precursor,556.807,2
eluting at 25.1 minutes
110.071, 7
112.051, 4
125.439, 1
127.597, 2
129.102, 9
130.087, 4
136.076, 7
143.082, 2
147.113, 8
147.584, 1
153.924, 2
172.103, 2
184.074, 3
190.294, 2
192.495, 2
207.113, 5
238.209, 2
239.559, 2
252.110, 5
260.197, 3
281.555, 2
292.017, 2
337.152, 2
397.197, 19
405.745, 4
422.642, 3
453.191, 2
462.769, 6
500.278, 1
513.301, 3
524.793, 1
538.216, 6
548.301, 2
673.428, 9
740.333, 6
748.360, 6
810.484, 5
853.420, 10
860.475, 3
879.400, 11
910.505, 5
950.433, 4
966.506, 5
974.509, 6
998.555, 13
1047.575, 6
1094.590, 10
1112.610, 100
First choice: STNHTQALLK (0.99)
Molecular formula: C47H81N15O16 | Calculated monoisotopic mass: 1111.5986 Da | Source protein: Protein NYNRIN (NYNRIN, Q9P2P1) | Taxon: Homo sapiens | Stretches of unproven order: S1-T2, T5-A7
Matched peaks: 110.071 imm. H; 129.102 y1-H2O; 130.087 y1-NH3; 147.113 y1; 260.197 y2; 405.745 y7++; 462.769 y8++; 548.301 precursor-NH3++; 673.428 y6; 740.333 b7; 810.484 y7; 853.420 b8; 966.506 b9; 1112.610 precursor

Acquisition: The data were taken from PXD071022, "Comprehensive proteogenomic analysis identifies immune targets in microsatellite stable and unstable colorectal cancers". The sample analysed here came from Homo sapiens. Take into account that no protease digestion was applied to these peptides. For these measurements the instrument was Orbitrap Ascend.